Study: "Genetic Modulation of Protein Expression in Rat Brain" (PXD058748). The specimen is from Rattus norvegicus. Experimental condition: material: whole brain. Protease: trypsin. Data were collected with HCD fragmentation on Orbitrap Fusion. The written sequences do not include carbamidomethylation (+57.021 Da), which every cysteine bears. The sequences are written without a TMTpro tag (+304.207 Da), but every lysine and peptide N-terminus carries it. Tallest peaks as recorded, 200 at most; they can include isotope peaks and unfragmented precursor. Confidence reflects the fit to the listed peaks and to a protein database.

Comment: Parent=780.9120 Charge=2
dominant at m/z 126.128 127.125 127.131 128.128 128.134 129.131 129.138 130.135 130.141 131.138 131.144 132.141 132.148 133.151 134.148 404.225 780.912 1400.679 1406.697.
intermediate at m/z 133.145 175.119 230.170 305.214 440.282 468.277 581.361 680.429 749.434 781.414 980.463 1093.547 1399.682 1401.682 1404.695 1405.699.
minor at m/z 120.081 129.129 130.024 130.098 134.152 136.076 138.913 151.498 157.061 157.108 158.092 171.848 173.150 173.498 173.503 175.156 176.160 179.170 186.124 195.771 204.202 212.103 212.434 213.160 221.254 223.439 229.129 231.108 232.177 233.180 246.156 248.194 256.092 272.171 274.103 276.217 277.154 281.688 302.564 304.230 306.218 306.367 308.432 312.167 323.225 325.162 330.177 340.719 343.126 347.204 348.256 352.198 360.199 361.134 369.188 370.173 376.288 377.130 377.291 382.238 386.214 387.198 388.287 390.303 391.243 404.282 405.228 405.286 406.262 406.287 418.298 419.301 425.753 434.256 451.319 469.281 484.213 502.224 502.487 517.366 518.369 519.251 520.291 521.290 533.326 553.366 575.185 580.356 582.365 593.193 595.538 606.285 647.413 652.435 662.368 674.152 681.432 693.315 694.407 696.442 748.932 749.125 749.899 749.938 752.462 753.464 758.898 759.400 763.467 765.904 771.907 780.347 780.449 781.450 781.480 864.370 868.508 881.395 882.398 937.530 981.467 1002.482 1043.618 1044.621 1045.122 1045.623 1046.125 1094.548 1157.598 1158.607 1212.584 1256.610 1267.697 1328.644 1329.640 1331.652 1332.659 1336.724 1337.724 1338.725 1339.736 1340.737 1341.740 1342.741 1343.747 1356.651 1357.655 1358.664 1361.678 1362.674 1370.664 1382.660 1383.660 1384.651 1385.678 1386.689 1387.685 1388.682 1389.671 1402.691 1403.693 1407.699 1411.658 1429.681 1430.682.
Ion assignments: 175.119 y1, 246.156 y2, 347.204 y3, 404.225 y4, 519.251 y5, 606.285 y6, 693.315 y7, 881.395 y9, 980.463 y10, 1093.547 y11, 468.277 b1, 581.361 b2, 680.429 b3, 868.508 b5, 1157.598 b8, 157.108 y1-H2O, 158.092 y1-NH3, 229.129 y2-NH3, 330.177 y3-NH3, 386.214 y4-H2O, 387.198 y4-NH3, 502.224 y5-NH3, 864.370 y9-NH3, 763.467 b4-H2O, 937.530 b6-H2O, 440.282 a1, 553.366 a2, 652.435 a3, 771.907 parent-H2O^2+, 780.912 parent^2+, 213.160 LV internal, 256.092 DGT-H2O internal, 274.103 DGT internal, 361.134 SDGT internal, 377.130 SSSD internal, 136.076 Imm-Y, 305.214 intact tag, 126.128 reporter ion, 127.125 reporter ion, 127.131 reporter ion, 128.128 reporter ion, 128.134 reporter ion, 129.129 reporter ion, 129.131 reporter ion, 129.138 reporter ion, 130.135 reporter ion, 130.141 reporter ion, 131.138 reporter ion, 131.144 reporter ion, 132.141 reporter ion, 132.148 reporter ion, 133.145 reporter ion, 133.151 reporter ion, 134.148 reporter ion, 134.152 reporter ion, 306.218 intact tag isotope, 405.228 y4 isotope, 469.281 b1 isotope, 582.365 b2 isotope, 681.432 b3 isotope, 781.414 parent^2+ isotope, 882.398 y9 isotope, 981.467 y10 isotope, 1094.548 y11 isotope, 1158.607 b8 isotope
Best match: YLVTSSSDGTAR
Estimated confidence: secure
PTMs: only the fixed ones
Formula: C60[13C]7H110N16[15N]2O24
Theoretical neutral mass: 1559.8116 Da
Precursor mass error: -1.4 ppm
Order not shown by the fragments: T4-S5